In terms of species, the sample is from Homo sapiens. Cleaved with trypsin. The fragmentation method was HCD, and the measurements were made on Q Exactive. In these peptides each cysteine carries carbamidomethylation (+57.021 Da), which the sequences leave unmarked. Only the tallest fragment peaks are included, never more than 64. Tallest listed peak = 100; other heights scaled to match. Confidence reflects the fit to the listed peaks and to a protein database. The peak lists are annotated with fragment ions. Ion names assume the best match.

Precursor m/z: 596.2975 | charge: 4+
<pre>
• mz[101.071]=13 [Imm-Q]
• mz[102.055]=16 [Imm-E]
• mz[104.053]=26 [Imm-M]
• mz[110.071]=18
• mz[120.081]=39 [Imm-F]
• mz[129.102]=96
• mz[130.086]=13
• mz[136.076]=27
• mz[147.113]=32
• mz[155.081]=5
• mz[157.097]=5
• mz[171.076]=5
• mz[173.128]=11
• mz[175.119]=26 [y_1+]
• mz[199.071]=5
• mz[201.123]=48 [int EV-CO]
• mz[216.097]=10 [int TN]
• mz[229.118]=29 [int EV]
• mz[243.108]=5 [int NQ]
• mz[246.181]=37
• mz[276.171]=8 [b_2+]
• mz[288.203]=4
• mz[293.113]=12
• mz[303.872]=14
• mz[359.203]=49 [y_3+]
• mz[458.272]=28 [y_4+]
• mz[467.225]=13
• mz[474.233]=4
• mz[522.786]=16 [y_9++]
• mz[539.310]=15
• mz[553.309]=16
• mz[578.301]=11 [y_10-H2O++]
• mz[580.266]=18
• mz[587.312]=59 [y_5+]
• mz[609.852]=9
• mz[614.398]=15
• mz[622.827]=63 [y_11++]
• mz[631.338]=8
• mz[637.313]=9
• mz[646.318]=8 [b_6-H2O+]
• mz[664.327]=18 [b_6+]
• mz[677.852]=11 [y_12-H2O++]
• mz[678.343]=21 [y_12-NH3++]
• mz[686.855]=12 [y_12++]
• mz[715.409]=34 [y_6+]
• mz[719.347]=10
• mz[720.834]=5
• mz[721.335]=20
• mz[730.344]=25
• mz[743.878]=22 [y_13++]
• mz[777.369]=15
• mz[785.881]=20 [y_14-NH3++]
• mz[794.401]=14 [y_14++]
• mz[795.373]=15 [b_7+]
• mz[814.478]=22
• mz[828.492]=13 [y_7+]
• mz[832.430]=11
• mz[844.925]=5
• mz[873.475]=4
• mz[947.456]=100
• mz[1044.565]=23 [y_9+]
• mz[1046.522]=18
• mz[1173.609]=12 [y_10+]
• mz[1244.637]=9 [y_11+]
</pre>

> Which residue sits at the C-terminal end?
The residue is arginine (R).

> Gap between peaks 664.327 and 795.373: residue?
With a residue mass of 131.040, methionine (M) matches the gap of 131.046.

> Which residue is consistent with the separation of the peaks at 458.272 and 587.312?
Measured gap 129.040 versus residue mass 129.043: a match to glutamate (E).

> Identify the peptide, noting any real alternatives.
FKEASTMTNQAESEIKEVPSR
Chance of being right: 99%
Also possible: none
Likely also present: DRFSVNLDVK (2+), giving 147.113: y_1+, 246.181: y_2+, 719.347: b_6+, 832.430: b_7+, 947.456: b_8+, 1046.522: b_9+